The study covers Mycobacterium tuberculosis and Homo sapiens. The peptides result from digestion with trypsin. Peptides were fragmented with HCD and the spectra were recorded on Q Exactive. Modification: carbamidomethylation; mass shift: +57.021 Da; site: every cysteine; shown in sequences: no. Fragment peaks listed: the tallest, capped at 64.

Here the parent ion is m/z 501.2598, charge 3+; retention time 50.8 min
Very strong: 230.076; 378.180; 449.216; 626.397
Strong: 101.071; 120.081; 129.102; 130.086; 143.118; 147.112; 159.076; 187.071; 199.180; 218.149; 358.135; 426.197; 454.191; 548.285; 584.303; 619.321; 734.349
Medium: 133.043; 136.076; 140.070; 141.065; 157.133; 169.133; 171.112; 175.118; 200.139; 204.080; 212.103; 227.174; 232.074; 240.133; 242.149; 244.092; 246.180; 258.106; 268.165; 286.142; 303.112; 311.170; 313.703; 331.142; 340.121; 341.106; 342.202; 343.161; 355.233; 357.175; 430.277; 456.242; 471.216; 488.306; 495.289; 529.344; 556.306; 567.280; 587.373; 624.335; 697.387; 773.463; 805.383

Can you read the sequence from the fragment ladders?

Precursor neutral mass is 1500.758 Da (m/z 501.2598, charge state 3+).

y-ion ladder, read starting at the C-terminus, from H2O plus a proton (19.018):
y1 147.112: +128.094 = K
y2 218.149: +71.037 = A
y3 378.180: +160.031 = C(+57.02)
y4 449.216: +71.036 = A
y5 548.285: +99.069 = V
y6 619.321: +71.036 = A
y7 734.349: +115.028 = D
y8 805.383: +71.034 = A
Intact peptide (MH+) less the final y ion: 696.38 = an unresolved gap

b ions, from the N-terminus, starting at a proton (1.007):
b2 227.174: +226.167 = a mass that would fit L/I + L/I
b3 355.233: +128.059 = Q
b5 584.303: +229.070 = a gap that could be D + N
b6 697.387: +113.084 = L/I

From these steps alone: [gap 226.167]Q[gap 229.070]LADAVACAK. Read L as L or I.

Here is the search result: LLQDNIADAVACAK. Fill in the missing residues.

The gap of 226.167 is LL, calculated 226.168.
The gap of 229.070 is DN, calculated 229.070.
Peptide mass: 1500.761 Da (calculated).

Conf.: 0.99
Peak identities: 101.071 is immonium Q | 129.102 is y1-H2O | 130.086 is y1-NH3 | 133.043 is immonium C(cam) | 147.112 is y1 | 199.180 is a2 | 200.139 is y2-H2O | 218.149 is y2 | 227.174 is b2 | 242.149 is internal AVA | 258.106 is internal ADA | 303.112 is internal ACA | 331.142 is internal VAC | 343.161 is internal DNI | 355.233 is b3 | 357.175 is internal LQD | 358.135 is internal QDN | 378.180 is y3 | 449.216 is y4 | 471.216 is internal LQDN | 548.285 is y5 | 556.306 is a5 | 567.280 is b5-NH3 | 584.303 is b5 | 619.321 is y6 | 697.387 is b6 | 734.349 is y7 | 805.383 is y8